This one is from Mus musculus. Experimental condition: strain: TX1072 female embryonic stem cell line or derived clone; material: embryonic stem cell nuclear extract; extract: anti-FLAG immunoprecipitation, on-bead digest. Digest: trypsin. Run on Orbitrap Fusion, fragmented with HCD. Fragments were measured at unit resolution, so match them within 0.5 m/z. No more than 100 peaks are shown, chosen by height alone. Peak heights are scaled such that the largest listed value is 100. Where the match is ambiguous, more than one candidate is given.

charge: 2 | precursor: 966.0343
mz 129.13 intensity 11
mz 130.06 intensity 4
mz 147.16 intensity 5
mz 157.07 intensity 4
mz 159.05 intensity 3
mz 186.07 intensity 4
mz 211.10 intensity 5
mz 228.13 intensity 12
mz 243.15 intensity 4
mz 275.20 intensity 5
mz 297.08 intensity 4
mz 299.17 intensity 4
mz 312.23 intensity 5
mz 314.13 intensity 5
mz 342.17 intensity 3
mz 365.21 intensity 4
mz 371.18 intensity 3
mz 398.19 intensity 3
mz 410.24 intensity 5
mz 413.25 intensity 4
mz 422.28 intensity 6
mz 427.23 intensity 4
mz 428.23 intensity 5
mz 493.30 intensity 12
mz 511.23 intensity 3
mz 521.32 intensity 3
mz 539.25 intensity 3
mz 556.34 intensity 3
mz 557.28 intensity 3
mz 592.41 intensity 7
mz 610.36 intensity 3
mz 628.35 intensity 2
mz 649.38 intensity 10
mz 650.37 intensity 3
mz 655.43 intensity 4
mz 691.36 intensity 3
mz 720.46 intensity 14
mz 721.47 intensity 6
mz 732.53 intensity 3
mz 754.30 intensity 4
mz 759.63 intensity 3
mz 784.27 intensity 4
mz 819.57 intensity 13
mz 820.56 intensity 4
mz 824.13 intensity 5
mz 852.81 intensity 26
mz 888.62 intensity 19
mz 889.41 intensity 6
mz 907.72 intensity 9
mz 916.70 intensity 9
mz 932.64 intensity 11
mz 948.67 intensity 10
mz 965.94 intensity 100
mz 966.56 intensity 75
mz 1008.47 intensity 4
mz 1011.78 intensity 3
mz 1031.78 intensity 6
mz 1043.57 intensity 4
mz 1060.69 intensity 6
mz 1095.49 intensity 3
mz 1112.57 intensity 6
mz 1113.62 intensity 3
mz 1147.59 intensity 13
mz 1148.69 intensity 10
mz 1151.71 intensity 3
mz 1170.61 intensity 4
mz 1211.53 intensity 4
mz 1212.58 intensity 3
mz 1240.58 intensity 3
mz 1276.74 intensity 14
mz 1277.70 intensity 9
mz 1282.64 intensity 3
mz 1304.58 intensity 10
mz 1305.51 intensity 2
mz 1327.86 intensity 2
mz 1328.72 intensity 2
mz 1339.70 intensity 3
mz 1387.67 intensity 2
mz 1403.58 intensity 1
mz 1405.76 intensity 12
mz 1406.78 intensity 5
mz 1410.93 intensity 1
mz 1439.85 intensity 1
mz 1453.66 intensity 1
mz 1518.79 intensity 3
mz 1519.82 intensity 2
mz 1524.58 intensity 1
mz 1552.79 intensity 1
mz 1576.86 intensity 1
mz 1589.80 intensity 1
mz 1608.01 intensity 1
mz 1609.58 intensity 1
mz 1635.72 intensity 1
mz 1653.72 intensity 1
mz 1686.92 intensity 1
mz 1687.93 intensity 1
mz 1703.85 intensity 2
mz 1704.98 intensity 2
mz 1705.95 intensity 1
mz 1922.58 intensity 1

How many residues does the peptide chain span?
19 amino acid residues.

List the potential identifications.
VQGGALEESQLVAGVAFKK
Chance of being right: 99%

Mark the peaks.
129.13: y1-H2O+
147.16: y1+
211.10: b2-NH3+
228.13: b2+
275.20: y2+
314.13: a4+
342.17: b4+
413.25: b5+
422.28: y3+
493.30: y4+
592.41: y5+
649.38: y6+
650.37: y6+ isotope
655.43: b7+
720.46: y7+
721.47: y7+ isotope
784.27: b8+
819.57: y8+
820.56: y8+ isotope
824.13: y16++
852.81: y17++
916.70: y18++
932.64: y9+
1060.69: y10+
1095.49: b11-NH3+
1112.57: b11+
1113.62: b11+ isotope
1147.59: y11+
1148.69: y11+ isotope
1211.53: b12+
1212.58: b12+ isotope
1276.74: y12+
1277.70: y12+ isotope
1282.64: b13+
1339.70: b14+
1405.76: y13+
1406.78: y13+ isotope
1518.79: y14+
1519.82: y14+ isotope
1589.80: y15+
1686.92: y17-NH3+
1687.93: y17-NH3+ isotope
1703.85: y17+
1704.98: y17+ isotope

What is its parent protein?
T-complex protein 1 subunit eta (Cct7, P80313), residues 200 to 218.

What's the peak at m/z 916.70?
The annotation at m/z 916.70 is y18++, which stands for the last 18 residues (QGGALEESQLVAGVAFKK), charge 2+.

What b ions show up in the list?
b2, b4, b5, b7, b8, b11, b12, b13 and b14.